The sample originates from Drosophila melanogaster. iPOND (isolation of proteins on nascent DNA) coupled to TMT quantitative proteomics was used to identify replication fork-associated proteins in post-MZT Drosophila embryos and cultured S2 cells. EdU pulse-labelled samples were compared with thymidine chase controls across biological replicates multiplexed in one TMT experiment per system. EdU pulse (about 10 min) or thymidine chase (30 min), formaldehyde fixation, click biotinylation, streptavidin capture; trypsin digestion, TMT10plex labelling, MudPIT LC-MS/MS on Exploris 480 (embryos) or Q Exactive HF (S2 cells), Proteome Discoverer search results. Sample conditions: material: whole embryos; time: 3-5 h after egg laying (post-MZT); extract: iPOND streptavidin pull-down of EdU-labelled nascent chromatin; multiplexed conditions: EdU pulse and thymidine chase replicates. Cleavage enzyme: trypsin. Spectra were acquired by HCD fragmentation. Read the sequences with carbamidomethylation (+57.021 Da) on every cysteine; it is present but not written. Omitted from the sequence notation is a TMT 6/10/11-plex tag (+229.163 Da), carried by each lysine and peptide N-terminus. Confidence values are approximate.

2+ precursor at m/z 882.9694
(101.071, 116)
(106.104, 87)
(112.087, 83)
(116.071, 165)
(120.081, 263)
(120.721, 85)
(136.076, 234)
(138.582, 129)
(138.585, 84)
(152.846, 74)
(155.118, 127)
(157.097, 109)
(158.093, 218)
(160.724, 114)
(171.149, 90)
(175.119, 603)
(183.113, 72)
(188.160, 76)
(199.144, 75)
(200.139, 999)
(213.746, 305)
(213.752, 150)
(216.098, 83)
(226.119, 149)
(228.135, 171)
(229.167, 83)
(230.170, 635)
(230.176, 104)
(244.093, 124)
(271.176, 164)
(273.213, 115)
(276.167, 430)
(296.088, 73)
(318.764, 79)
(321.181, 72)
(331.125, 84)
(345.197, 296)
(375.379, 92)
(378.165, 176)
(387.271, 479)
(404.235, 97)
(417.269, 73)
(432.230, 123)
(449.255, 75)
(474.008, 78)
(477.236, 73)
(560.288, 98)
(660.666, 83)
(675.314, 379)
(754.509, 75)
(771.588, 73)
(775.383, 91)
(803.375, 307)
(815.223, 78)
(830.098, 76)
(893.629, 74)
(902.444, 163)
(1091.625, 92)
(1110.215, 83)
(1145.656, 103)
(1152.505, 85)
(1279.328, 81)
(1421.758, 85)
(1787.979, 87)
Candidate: DSQDQVVVYDVLR (confidence 99%)
Mods: only the fixed ones
Chemical formula: C74[13C]4H126N19[15N]O26
Theoretical neutral mass: 1763.9257 Da
Precursor mass error: -0.8 ppm
Explained intensity: 43%
From protein: WD repeat-containing protein 48 homolog (Uaf1, Q1LZ08)
Protein's organism: Drosophila melanogaster
Precursor neutral mass: 1763.924 Da
Order taken from the database: V7-D10, V11-L12
Peak identities: cleaved tag = 230.170 | y1 = 175.119 | y3 = 387.271 | b4 = 675.314 | b5 = 803.375 | b1 = 345.197 | imm. Y = 136.076 | y1-NH3 = 158.093 | internal-VYD = 378.165 | y2-NH3 = 271.176 | b6 = 902.444 | b2 = 432.230 | imm. Q = 101.071 | b3 = 560.288 | a2 = 404.235 | a5 = 775.383 | internal-SQD = 331.125 | imm. R-NH3 = 112.087 | internal-VVYD = 477.236